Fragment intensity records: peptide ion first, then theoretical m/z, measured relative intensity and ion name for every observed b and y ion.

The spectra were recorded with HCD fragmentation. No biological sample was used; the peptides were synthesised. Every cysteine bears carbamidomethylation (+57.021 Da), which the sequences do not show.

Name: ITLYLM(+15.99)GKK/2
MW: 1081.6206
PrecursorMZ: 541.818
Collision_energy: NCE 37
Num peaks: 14
147.113 45 y1
215.139 94 b2
240.136 9 y4++
275.208 13 y2
332.229 42 y3
378.210 22 y6++
434.752 13 y7++
479.265 42 y4
485.276 8 y8++
491.286 8 b4
592.349 64 y5
755.412 100 y6
868.496 82 y7
969.544 48 y8

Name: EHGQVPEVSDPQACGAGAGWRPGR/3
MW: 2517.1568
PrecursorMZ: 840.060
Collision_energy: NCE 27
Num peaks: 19
267.109 22 b2
324.130 6 b3
329.193 3 y3
452.189 12 b4
551.257 26 b5
672.323 2 y13++
720.849 77 y14++
778.363 2 y15++
821.879 6 y16++
871.413 4 y17++
935.934 3 y18++
963.453 1 b9
984.461 100 y19++
1033.995 14 y20++
1078.480 6 b10
1095.493 1 b21++
1098.024 4 y21++
1126.535 27 y22++
1440.691 2 y14

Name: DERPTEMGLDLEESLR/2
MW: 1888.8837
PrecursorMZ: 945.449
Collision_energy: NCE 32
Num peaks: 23
175.119 15 y1
245.077 2 b2
288.203 2 y2
375.235 10 y3
401.178 13 b3
504.278 10 y4
572.751 2 b10++
633.320 2 y5
728.321 5 b6
745.364 3 y13++
746.404 28 y6
823.414 16 y14++
861.431 3 y7
887.936 100 y15++
1029.467 8 b9
1031.537 6 y9
1144.494 22 b10
1162.577 9 y10
1291.620 3 y11
1386.621 4 b12
1392.667 2 y12
1489.720 20 y13
1515.663 4 b13

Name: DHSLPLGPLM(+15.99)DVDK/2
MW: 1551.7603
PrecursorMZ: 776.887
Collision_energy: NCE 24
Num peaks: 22
147.113 3 y1
253.093 37 b2
262.140 4 y2
340.125 25 b3
361.208 3 y3
453.209 47 b4
476.235 2 y4
550.262 2 b5
550.786 2 y10++
623.271 2 y5
663.346 8 b6
719.374 9 y13++
720.367 5 b7
833.407 8 y7
890.429 15 y8
1003.513 4 y9
1077.540 2 b10
1100.566 100 y10
1192.567 1 b11
1213.650 11 y11
1291.635 2 b12
1300.682 16 y12

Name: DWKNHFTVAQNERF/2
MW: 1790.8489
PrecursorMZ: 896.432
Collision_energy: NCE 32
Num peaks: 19
302.114 13 b2
322.187 11 y2
430.208 8 b3
544.251 29 b4
565.273 13 y4
624.810 20 y10++
681.310 24 b5
681.831 14 y11++
693.331 18 y5
745.879 34 y12++
764.369 54 y6
813.892 10 b13++
838.918 63 y13++
863.437 29 y7
929.426 10 b7
964.485 100 y8
1111.553 91 y9
1248.612 68 y10
1362.655 28 y11

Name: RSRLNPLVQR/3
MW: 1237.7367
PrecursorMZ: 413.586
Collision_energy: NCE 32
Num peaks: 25
175.119 64 y1
200.624 19 b3++
201.627 1 y3++
244.140 2 b2
257.166 3 b4++
303.178 20 y2
306.695 29 y5++
314.188 34 b5++
362.714 11 b6++
400.242 3 b3
402.246 100 y3
419.256 83 b7++
420.259 5 y7++
468.791 70 b8++
498.309 5 y8++
513.326 8 b4
515.330 38 y4
532.820 43 b9++
541.825 54 y9++
612.383 73 y5
627.369 2 b5
726.426 9 y6
837.505 2 b7
839.510 7 y7
936.574 2 b8